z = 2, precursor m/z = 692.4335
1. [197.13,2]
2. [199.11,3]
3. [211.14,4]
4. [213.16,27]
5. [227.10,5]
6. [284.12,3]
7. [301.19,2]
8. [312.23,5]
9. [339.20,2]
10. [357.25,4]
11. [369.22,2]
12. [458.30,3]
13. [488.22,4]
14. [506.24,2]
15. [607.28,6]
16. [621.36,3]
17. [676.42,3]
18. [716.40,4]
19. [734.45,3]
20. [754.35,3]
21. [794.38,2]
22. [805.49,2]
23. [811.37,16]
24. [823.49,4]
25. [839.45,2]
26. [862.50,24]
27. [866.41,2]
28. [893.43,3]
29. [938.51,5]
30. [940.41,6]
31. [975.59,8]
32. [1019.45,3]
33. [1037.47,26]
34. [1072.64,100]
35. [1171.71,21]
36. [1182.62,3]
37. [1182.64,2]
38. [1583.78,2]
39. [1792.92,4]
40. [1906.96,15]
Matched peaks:
1072.64 → y(10)
213.16 → b(2)
862.50 → y(8)
1171.71 → y(11)
975.59 → y(9)
312.23 → b(3)
357.25 → y(3)
211.14 → internal-PI
734.45 → y(6)
621.36 → y(5)
458.30 → y(4)
199.11 → internal-TP
339.20 → internal-PIGA
197.13 → internal-VP
Best candidate: LVVPIGALYTPLK
Conf.: 99%
Modifications: none
Formula: C68H114N14O16
Precursor mass error: -0.9 ppm
From protein: Protein transport protein SEC23 (SMACR_04008, A0A8S8ZPE0)
Location: 36-48

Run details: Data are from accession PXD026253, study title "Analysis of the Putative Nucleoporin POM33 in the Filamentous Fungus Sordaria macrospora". Sampled organism(s): Sordaria macrospora. Recorded for this sample: material: mycelium; medium: biomalt maize medium (BMM), liquid; time: 3 days growth; extract: anti-TagRFP-T pulldown, in-gel tryptic digest. Cleavage enzyme: trypsin. Note that the instrument was Q Exactive HF. Charge deconvolution was applied to those fragments whose charge was readable.